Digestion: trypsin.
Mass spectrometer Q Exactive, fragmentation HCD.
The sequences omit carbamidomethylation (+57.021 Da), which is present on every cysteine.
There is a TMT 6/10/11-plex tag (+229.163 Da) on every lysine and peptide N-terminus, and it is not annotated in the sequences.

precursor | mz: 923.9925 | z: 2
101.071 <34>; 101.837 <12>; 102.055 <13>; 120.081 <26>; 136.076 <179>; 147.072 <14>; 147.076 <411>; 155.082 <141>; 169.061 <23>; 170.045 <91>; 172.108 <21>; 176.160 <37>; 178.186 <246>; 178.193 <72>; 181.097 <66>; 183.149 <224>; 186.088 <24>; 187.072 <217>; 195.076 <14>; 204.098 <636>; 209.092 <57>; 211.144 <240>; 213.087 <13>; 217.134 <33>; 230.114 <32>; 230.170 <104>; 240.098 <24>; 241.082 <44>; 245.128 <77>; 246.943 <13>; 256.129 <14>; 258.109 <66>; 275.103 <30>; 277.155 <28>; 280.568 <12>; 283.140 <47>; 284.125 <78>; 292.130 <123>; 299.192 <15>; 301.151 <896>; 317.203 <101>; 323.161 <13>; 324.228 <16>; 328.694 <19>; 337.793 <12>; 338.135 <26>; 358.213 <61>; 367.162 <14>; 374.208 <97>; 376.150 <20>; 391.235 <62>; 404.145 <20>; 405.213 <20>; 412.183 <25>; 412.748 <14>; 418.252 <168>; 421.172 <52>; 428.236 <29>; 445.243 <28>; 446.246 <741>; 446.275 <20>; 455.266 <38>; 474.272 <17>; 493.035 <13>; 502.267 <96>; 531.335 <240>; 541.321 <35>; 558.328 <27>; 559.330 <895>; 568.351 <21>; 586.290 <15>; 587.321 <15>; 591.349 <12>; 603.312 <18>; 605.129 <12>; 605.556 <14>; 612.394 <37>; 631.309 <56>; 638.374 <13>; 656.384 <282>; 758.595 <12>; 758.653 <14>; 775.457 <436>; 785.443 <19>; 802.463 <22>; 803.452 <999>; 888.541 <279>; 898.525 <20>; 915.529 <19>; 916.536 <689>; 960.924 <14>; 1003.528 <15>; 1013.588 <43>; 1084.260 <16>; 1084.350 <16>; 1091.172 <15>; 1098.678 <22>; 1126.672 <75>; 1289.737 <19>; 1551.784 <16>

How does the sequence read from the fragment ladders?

Taking the precursor at m/z 923.9925 with its charge of 2+, we get a neutral mass of 1845.970 Da.

y series read C-terminus first; origin at water plus a proton (19.018):
y1 147.076: +128.058 = Q
y2 204.098: +57.022 = G
y3 301.151: +97.053 = P
From: last y ion; to: whole peptide (MH+); difference: 1545.83 = a stretch of undetermined residues

Take a proton (1.007) as the start and read the b series from the N-terminus:
b1 317.203: +316.196 = S with the terminal +229.16
b2 446.246: +129.043 = E
b3 559.330: +113.084 = L/I
b4 656.384: +97.054 = P
b5 803.452: +147.068 = F
b6 916.536: +113.084 = L/I
b7 1013.588: +97.052 = P
b8 1126.672: +113.084 = L/I
b9 1289.737: +163.065 = Y

Between the cleavages of b 1289.737 and y 301.151, by the precursor mass: 257.10 = possibly A + W, or C(+57.02) + P, or E + Q (order not shown)

Together the steps give SELPFLPLY<gap 257.10>PGQ, with each open stretch written as its mass. Leu and Ile weigh the same, so both are written L.

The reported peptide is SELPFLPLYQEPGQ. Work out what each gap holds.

- QE: calculated 257.101, observed 257.10
Total: 1845.972 Da calculated, 1845.970 Da from the precursor.

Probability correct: 99%
What each peak is:
mz,ion
147.076,y1
204.098,y2
301.151,y3
317.203,b1
446.246,b2
559.330,b3
656.384,b4
803.452,b5
916.536,b6
1013.588,b7
1126.672,b8
1289.737,b9
186.088,y2-H2O
187.072,y2-NH3
283.140,y3-H2O
284.125,y3-NH3
412.183,y4-H2O
428.236,b2-H2O
541.321,b3-H2O
638.374,b4-H2O
785.443,b5-H2O
898.525,b6-H2O
418.252,a2
531.335,a3
775.457,a5
888.541,a6
1098.678,a8
155.082,internal PG
183.149,internal LP-CO
211.144,internal LP
217.134,internal PF-CO
230.114,internal QE-CO
240.098,internal QE-H2O
245.128,internal PF
258.109,internal QE
277.155,internal LY
292.130,internal YQ
324.228,internal LPL
358.213,internal LPF
374.208,internal PLY
405.213,internal LYQ
421.172,internal YQE
455.266,internal PFLP
502.267,internal PLYQ
568.351,internal PFLPL
631.309,internal PLYQE
101.071,imm. Q
102.055,imm. E
120.081,imm. F
136.076,imm. Y
230.170,tag ion